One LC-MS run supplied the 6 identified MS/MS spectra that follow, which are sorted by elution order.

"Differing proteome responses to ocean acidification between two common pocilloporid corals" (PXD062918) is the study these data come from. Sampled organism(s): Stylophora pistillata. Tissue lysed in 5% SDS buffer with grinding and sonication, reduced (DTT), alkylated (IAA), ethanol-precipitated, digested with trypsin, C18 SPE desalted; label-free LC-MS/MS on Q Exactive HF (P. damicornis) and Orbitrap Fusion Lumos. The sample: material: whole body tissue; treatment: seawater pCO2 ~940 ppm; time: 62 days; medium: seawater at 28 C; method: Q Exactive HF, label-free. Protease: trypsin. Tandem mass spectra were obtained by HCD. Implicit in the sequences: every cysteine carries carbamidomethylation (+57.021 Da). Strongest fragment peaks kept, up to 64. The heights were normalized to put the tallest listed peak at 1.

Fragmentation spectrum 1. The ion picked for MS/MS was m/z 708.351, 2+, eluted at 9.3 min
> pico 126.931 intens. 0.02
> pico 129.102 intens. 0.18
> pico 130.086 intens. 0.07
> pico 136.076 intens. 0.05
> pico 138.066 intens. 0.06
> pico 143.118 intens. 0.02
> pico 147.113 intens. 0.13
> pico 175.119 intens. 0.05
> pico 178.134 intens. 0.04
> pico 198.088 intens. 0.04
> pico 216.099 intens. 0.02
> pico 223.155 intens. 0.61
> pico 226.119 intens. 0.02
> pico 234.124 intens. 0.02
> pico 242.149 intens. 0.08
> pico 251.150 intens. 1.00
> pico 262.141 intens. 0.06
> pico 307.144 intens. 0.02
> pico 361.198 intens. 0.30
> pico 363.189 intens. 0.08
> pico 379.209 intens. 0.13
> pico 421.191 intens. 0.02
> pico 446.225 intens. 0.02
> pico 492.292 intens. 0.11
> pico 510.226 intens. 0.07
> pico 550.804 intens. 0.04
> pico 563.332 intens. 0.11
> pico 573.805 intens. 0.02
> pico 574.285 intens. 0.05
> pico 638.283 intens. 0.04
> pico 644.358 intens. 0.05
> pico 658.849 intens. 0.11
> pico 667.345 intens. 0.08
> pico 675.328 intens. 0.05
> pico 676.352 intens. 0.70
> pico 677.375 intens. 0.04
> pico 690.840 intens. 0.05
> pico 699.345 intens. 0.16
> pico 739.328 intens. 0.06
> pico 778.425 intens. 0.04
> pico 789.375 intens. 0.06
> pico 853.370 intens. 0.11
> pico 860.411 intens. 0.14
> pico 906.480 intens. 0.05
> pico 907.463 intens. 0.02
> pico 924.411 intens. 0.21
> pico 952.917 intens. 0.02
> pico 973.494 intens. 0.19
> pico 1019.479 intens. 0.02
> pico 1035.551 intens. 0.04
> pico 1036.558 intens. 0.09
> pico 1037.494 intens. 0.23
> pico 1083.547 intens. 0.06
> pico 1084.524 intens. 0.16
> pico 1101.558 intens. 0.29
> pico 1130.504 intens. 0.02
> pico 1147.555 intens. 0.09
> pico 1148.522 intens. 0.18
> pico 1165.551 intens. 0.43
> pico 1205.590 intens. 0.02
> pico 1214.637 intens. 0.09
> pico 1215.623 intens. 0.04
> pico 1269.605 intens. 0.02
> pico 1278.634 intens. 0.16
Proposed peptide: HLQLANTQM[Oxidation]TDK 0.99
Identified fragments:
129.10	y1-H2O
130.09	y1-NH3
147.11	y1
198.09	int NT-H2O
216.10	int NT
223.16	a2
242.15	int LQ
251.15	b2
262.14	y2
361.20	b3-H2O
363.19	y3
379.21	b3
446.23	y4-CH4SO
492.29	b4
510.23	y4
563.33	b5
574.29	y5-CH4SO
638.28	y5
675.33	y6-CH4SO
676.35	p-CH4SO++
677.38	b6
699.35	p-H2O++
739.33	y6
778.43	b7
789.38	y7-CH4SO
853.37	y7
860.41	y8-CH4SO
906.48	b8
924.41	y8
973.49	y9-CH4SO
1019.48	y9-H2O
1037.49	y9
1101.56	y10-CH4SO
1147.56	y10-H2O
1148.52	y10-NH3
1165.55	y10
1205.59	b11-CH4SO
1214.64	y11-CH4SO
1269.61	b11
1278.63	y11

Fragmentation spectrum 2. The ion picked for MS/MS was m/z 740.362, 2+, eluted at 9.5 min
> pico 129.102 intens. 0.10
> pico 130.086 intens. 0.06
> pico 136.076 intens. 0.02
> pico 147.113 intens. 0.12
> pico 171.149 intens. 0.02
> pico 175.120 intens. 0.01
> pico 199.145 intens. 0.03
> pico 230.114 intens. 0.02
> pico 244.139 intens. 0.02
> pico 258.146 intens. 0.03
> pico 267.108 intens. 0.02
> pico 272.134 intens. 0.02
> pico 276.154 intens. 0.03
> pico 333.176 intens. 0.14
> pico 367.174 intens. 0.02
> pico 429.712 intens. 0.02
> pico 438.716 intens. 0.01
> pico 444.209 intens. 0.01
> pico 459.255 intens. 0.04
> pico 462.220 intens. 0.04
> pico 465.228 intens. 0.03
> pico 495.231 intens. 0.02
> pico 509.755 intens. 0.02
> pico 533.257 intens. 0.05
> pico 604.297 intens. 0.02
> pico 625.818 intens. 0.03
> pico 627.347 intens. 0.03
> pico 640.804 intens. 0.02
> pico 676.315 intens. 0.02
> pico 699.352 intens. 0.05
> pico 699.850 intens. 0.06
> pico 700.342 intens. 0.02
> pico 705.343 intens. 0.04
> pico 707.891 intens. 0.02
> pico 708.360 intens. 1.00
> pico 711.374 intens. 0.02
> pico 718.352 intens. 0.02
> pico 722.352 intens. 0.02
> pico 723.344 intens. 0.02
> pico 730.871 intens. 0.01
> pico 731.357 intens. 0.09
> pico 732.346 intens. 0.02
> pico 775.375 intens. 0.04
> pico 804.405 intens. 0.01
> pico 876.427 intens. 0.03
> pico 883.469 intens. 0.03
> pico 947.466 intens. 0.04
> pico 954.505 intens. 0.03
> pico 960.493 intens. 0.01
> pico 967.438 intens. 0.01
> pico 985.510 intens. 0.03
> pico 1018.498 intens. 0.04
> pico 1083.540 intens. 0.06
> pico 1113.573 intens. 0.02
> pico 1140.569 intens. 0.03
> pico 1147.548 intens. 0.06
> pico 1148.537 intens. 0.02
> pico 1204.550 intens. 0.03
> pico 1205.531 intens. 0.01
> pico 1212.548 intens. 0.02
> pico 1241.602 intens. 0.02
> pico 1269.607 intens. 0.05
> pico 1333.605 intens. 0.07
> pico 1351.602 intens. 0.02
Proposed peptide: RDGTM[Oxidation]VVTAAEGEK 0.99
Identified fragments:
129.10	y1-H2O
130.09	y1-NH3
147.11	y1
244.14	a2
258.15	y2-H2O
272.13	b2
276.15	y2
333.18	y3
429.71	b8-H2O++
438.72	b8++
444.21	y4-H2O
462.22	y4
465.23	b9-H2O++
509.76	b10++
533.26	y5
604.30	y6
676.32	b6
705.34	y7
708.36	p-CH4SO++
711.37	b7-CH4SO
731.36	p-H2O++
775.38	b7
804.41	y8
876.43	b8
883.47	b9-CH4SO
947.47	b9
954.51	b10-CH4SO
1018.50	b10
1083.54	b11-CH4SO
1140.57	b12-CH4SO
1147.55	b11
1204.55	b12
1269.61	b13-CH4SO
1333.61	b13

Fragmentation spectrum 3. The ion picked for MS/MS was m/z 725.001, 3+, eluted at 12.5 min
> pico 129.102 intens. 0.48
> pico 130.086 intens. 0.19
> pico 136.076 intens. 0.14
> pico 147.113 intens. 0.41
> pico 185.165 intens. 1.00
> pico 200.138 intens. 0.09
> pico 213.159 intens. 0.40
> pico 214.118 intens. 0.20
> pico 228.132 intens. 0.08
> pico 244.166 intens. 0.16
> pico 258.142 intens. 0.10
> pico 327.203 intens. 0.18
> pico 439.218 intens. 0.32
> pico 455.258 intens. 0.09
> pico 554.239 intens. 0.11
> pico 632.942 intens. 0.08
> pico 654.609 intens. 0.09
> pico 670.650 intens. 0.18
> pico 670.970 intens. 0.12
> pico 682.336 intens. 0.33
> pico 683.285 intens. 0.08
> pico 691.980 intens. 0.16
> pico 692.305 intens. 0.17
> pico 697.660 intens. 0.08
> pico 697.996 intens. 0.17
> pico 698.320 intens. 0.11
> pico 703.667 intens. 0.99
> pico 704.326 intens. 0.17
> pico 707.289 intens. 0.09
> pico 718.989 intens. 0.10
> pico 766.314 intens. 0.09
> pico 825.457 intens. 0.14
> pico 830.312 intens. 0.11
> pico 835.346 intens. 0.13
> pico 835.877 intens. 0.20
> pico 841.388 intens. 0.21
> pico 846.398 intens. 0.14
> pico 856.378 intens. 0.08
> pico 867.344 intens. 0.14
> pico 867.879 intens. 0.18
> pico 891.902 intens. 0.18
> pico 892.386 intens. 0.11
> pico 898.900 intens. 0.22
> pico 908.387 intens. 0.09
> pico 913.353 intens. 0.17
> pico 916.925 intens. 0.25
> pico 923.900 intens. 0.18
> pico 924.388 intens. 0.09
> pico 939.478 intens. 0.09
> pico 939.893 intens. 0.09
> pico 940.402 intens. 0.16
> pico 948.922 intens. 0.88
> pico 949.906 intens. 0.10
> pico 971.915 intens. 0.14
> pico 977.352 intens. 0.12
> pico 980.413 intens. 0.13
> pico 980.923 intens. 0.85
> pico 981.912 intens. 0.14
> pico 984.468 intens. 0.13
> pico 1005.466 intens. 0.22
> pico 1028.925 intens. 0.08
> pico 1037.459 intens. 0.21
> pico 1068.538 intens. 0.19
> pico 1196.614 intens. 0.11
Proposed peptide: VLNINRDNEKM[Oxidation]M[Oxidation]EDYEK 0.99
Identified fragments:
129.10	y1-H2O
130.09	y1-NH3
136.08	imm Y
147.11	y1
185.17	a2
200.14	int LN-CO
213.16	b2
228.13	int LN
258.14	y2-H2O
327.20	b3
439.22	y3
455.26	int LNIN
554.24	y4
683.29	y5
691.98	y16+++
703.67	p-CH4SO+++
718.99	p-H2O+++
825.46	b7
830.31	y6
867.34	y13++
867.88	b14++
891.90	y14-CH4SO++
913.35	y7-CH4SO
923.90	y14++
940.40	b15-H2O++
948.92	y15-CH4SO++
971.92	y15-H2O++
977.35	y7
980.92	y15++
1005.47	y16-CH4SO++
1037.46	y16++
1068.54	b9

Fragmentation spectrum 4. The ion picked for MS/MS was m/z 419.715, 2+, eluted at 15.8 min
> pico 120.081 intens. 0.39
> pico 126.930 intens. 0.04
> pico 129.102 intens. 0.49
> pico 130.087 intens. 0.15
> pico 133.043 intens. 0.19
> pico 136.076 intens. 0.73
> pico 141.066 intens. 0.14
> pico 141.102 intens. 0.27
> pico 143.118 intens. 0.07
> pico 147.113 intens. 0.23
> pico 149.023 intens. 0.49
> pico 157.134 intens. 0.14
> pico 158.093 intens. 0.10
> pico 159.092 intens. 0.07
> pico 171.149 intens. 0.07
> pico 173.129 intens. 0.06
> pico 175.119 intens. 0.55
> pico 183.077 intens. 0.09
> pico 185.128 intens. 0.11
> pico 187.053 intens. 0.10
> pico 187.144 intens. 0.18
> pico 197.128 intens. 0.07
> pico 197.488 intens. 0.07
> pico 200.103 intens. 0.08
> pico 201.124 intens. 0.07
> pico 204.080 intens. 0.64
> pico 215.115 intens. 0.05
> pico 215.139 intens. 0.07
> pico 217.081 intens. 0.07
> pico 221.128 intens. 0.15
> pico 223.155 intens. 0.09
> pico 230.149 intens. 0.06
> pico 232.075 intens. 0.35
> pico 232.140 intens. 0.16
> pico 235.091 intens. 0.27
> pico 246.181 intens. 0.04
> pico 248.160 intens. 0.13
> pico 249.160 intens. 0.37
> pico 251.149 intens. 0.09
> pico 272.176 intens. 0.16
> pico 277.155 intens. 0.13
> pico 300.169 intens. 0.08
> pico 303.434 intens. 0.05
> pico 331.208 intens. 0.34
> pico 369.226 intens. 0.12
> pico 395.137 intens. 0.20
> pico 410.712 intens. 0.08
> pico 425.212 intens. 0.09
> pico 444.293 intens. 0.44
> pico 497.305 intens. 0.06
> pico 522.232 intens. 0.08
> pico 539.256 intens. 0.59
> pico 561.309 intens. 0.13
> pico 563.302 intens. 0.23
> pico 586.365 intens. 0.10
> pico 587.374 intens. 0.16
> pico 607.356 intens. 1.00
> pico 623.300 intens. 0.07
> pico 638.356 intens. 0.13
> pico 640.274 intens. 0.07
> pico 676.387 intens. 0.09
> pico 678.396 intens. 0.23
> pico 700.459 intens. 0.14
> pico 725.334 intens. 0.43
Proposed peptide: CAYIVGR 0.99
Identified fragments:
133.04	a1
136.08	imm Y
158.09	y1-NH3
175.12	y1
204.08	a2
215.12	y2-NH3
232.08	b2
232.14	y2
331.21	y3
395.14	b3
410.71	p-H2O++
444.29	y4
607.36	y5
678.40	y6

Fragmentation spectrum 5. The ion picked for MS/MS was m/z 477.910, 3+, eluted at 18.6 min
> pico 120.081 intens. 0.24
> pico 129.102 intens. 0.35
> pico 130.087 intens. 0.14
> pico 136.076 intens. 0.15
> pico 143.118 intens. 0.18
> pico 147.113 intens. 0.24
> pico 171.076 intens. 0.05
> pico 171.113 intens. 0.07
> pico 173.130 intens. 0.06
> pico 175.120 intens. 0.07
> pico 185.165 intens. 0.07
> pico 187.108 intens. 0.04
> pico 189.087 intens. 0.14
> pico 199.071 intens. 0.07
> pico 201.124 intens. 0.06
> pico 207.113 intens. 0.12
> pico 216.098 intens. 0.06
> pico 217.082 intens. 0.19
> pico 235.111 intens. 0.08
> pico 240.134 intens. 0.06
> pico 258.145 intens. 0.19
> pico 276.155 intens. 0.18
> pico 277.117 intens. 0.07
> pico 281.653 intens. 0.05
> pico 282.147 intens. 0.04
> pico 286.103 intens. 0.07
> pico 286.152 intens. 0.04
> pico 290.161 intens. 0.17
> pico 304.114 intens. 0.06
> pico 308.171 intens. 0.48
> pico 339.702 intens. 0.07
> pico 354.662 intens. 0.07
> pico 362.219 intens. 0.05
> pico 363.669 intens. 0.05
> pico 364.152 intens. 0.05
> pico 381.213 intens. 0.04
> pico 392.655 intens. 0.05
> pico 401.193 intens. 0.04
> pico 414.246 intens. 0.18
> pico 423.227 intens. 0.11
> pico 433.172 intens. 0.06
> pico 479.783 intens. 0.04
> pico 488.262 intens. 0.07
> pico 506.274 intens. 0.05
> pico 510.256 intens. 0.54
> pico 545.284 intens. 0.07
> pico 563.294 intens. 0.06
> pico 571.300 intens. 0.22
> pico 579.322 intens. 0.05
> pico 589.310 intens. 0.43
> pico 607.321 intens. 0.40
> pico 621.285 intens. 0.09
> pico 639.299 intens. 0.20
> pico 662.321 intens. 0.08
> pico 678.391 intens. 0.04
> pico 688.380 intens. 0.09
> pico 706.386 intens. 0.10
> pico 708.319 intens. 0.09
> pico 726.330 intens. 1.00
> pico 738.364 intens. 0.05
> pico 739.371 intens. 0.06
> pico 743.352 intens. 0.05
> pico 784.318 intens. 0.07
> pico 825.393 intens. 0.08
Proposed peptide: GIHPTTVSESFEK 0.99
Identified fragments:
120.08	imm F
129.10	y1-H2O
130.09	y1-NH3
143.12	a2
147.11	y1
171.11	b2
173.13	int TV-CO
187.11	int VS
189.09	int SE-CO
199.07	int SE-H2O
201.12	int TV
217.08	int SE
258.15	y2-H2O
276.16	y2
277.12	int FE
286.10	int SES-H2O
290.16	b3-H2O
304.11	int SES
308.17	b3
354.66	y6-H2O++
363.67	y6++
364.15	int ESF
423.23	y3
488.26	b5-H2O
506.27	b5
510.26	y4
579.32	a6
589.31	b6-H2O
607.32	b6
621.29	y5-H2O
639.30	y5
678.39	a7
688.38	b7-H2O
706.39	b7
708.32	y6-H2O
726.33	y6
825.39	y7

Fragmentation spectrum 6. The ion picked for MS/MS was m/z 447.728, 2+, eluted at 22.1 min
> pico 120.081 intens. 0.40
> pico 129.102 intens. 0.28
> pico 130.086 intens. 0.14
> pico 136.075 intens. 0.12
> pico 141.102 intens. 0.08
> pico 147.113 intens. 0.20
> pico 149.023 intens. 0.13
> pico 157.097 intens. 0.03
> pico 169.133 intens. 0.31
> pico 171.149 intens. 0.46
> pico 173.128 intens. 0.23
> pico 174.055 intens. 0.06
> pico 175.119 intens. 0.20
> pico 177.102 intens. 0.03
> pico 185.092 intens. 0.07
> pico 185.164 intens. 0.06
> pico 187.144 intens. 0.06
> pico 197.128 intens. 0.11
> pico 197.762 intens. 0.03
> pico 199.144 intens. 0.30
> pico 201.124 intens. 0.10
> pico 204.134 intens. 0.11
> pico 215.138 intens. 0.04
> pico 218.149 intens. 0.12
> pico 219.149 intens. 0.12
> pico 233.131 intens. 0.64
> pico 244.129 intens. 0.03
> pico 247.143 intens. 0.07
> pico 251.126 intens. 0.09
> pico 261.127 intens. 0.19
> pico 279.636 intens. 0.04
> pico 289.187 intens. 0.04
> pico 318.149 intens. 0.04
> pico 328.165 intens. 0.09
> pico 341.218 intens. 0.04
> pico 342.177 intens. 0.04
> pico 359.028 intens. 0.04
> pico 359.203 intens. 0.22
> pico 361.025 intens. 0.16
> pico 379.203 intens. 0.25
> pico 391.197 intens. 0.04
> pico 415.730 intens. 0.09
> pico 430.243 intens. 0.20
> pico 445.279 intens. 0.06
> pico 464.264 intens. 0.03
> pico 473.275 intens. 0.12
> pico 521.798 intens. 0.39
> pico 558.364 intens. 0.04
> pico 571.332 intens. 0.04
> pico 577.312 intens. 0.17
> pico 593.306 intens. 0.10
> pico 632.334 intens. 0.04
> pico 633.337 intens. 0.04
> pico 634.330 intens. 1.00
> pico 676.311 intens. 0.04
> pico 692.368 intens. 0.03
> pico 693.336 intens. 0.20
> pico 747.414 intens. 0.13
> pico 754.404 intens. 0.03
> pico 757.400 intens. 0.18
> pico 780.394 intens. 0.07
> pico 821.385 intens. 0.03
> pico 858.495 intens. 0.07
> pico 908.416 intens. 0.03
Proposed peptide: M[Oxidation]LGFAPSR 0.99
Identified fragments:
120.08	imm F
175.12	y1
197.13	b2-CH4SO
233.13	a2
261.13	b2
318.15	b3
342.18	y3-NH3
359.20	y3
415.73	p-CH4SO++
430.24	y4
577.31	y5
634.33	y6
747.41	y7